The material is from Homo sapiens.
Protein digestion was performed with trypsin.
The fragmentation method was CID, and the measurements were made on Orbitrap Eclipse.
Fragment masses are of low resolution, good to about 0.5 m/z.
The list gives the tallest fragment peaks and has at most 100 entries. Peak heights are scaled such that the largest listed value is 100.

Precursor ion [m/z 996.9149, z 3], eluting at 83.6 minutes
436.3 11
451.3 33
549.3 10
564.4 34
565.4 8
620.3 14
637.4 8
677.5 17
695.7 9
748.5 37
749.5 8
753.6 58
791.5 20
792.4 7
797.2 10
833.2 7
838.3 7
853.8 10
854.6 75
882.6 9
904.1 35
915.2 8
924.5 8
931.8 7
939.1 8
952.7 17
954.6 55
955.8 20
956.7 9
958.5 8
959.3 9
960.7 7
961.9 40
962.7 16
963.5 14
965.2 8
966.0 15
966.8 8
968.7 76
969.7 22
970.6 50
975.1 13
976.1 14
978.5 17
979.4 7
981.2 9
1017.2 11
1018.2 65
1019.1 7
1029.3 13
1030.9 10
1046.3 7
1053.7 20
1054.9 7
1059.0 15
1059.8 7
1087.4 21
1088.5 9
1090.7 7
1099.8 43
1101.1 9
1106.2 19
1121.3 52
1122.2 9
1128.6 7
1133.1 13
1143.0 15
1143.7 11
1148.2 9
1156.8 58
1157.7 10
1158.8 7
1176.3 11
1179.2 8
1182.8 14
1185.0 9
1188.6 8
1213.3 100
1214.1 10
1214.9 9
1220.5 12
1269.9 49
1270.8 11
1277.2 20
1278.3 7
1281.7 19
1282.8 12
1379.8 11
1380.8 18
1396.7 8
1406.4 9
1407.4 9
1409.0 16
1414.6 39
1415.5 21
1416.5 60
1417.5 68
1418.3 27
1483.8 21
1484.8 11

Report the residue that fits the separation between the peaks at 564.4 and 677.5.
The peaks are 113.1 apart, matching leucine or isoleucine (L/I) with residue mass 113.1.

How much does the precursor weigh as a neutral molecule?
Applying (m/z − 1.00728) × 3 yields 2987.723 Da.

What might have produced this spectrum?
[+304.2071]-MLAQPLK[+304.2071]DSDVEVYNIIK[+304.2071]
Match probability: 99%

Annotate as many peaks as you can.
451.3,y1 +K[+304.2071]
564.4,y2 +I
677.5,y3 +I
791.5,y4 +N
954.6,y5 +Y
1053.7,y6 +V
1182.8,y7 +E
1281.7,y8 +V
1396.7,y9 +D
1483.8,y10 +S
1121.3,y14++
1277.2,y17++ +LAQ
436.3,b1 +[+304.2071]-M
549.3,b2 +L
620.3,b3 +A
748.5,b4 +Q
958.5,b6 +PL
753.6,b8++ +K[+304.2071]D
797.2,b9++ +S
854.6,b10++ +D
904.1,b11++ +V
968.7,b12++ +E
1018.2,b13++ +V
1099.8,b14++ +Y
1156.8,b15++ +N
1213.3,b16++ +I
1269.9,b17++ +I
1379.8,y9-NH3
1090.7,b14-H2O++
565.4,y2 iso1
749.5,b4 iso1
792.4,y4 iso1
955.8,y5 iso1
1054.9,y6 iso1
1282.8,y8 iso1
1484.8,y10 iso1

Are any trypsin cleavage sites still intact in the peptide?
1, after K7.

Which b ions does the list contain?
b1, b2, b3, b4, b6, b8, b9, b10, b11, b12, b13, b14, b15, b16 and b17.

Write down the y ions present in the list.
y1, y2, y3, y4, y5, y6, y7, y8, y9, y10, y14 and y17.